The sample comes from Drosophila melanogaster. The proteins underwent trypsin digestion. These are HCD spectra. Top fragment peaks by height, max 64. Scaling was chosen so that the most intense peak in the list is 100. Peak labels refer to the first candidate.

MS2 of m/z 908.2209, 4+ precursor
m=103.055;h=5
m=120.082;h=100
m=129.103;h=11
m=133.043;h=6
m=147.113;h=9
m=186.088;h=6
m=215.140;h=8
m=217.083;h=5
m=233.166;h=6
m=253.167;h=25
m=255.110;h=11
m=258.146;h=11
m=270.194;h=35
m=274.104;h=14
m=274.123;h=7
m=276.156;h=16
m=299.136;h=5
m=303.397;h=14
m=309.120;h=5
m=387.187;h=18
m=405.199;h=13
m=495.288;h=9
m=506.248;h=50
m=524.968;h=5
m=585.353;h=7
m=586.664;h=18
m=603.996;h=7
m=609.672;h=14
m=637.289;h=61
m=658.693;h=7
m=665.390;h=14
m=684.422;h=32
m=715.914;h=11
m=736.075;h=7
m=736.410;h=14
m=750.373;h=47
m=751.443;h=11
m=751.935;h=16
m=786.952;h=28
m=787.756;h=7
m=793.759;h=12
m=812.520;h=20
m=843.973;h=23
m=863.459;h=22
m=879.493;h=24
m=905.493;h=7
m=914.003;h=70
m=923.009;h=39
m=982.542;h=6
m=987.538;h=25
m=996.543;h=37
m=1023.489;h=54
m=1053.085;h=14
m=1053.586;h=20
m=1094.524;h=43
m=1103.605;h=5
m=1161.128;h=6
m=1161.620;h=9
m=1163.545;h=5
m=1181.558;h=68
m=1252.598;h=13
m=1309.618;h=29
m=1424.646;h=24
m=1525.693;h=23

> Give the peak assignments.
F immonium 120.082; y1-H2O 129.103; C(cam) immonium 133.043; y1 147.113; internal-AN 186.088; internal-LT 215.140; internal-TD 217.083; b2-NH3 253.167; y2-H2O 258.146; b2 270.194; internal-TDG 274.104; internal-C(cam)I 274.123; y2 276.156; y3-H2O 387.187; y3 405.199; y4 506.248; b15+++ 524.968; b5 585.353; b17+++ 586.664; y5 637.289; b12++ 665.390; b6 684.422; b13++ 715.914; b21+++ 736.075; b21+++ iso1 736.410; y6 750.373; b15++ 786.952; b7 812.520; b16++ 843.973; y7 863.459; b17++ 879.493; b18-H2O++ 914.003; b18++ 923.009; b19-H2O++ 987.538; b19++ 996.543; y8 1023.489; b20++ 1053.085; b20++ iso1 1053.586; y9 1094.524; b21++ 1103.605; b22++ 1161.128; b22++ iso1 1161.620; y10-H2O 1163.545; y10 1181.558; y11 1252.598; y12 1309.618; y13 1424.646; y14 1525.693

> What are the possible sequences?
LRPAFVKPYGTVTAANASFLTDGASAC(cam)IIMTEEK 0.99

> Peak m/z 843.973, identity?
Ion: b16++. m/z: 843.973. Corresponds to the first 16 residues (LRPAFVKPYGTVTAAN), charge 2+.